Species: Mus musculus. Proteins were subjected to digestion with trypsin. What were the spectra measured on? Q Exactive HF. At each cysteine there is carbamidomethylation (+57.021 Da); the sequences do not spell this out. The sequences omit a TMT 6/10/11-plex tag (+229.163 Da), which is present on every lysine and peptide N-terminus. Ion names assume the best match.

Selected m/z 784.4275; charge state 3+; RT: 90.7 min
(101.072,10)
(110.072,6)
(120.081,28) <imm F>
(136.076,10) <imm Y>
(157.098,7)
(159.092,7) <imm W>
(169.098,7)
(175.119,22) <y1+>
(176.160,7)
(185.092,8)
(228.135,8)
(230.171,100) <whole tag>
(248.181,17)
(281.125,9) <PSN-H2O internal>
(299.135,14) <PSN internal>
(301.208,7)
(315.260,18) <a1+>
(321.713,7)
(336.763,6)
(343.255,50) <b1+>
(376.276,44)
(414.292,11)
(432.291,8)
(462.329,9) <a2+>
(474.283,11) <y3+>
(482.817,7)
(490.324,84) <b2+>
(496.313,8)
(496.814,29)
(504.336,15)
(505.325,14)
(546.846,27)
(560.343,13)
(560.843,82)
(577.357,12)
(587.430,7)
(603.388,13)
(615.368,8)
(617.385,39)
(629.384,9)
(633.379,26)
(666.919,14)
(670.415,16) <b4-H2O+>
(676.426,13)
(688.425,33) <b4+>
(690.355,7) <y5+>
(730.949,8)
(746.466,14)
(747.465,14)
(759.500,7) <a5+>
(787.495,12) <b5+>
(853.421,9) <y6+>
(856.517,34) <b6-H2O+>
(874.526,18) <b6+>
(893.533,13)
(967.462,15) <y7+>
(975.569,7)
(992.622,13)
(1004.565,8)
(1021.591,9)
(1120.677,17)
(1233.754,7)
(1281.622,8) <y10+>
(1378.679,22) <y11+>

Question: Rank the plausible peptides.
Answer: LFPTVSVPSNLNYSEWLR
Match confidence: 99%
Further peaks fit a co-eluting peptide: KLYEQLVQFIEQK, charge 3, m/z 785.15; its peaks: y1+ 376.276, y2+ 504.336, y3+ 633.379, y4+ 746.466, y5+ 893.533, b4+ 992.622, y6+ 1021.591, b5+ 1120.677, b6+ 1233.754